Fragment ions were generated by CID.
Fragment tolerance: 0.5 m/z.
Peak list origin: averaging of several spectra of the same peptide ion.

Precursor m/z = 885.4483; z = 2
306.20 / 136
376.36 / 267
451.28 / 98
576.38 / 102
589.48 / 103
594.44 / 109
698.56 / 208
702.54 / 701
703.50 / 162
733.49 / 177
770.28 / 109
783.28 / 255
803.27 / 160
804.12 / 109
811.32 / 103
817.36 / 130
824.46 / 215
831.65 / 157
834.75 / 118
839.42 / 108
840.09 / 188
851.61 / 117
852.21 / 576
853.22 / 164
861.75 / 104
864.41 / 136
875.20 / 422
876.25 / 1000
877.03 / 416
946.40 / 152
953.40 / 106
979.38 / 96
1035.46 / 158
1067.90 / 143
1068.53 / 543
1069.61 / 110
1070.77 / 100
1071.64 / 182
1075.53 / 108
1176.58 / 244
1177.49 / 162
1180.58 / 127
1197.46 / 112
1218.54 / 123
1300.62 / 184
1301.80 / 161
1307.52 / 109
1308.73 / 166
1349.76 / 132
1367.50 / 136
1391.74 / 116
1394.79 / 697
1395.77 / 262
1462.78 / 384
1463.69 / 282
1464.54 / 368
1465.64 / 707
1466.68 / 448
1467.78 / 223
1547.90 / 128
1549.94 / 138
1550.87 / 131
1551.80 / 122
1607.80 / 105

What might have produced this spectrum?
(+304.21)-ASMTEEDLTELAR (0.99)

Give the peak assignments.
  376.36 b1
  576.38 b3-18
  589.48 y5
  594.44 b3
  702.54 y6
  703.50 y6 isotope
  817.36 y7
  824.46 b5
  876.25 parent-18^2
  946.40 y8
  953.40 b6
  1068.53 b7
  1069.61 b7 isotope
  1075.53 y9
  1176.58 y10
  1177.49 y10 isotope
  1307.52 y11
  1394.79 y12
  1395.77 y12 isotope

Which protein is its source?
Presequence protease 2, chloroplastic/mitochondrial (PREP2, Q8VY06), residues 588 to 600.

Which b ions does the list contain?
b1, b3, b5, b6 and b7.

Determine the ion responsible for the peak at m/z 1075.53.
The ion observed at m/z 1075.53 is y9. It represents the last 9 residues (EEDLTELAR), charge 1+.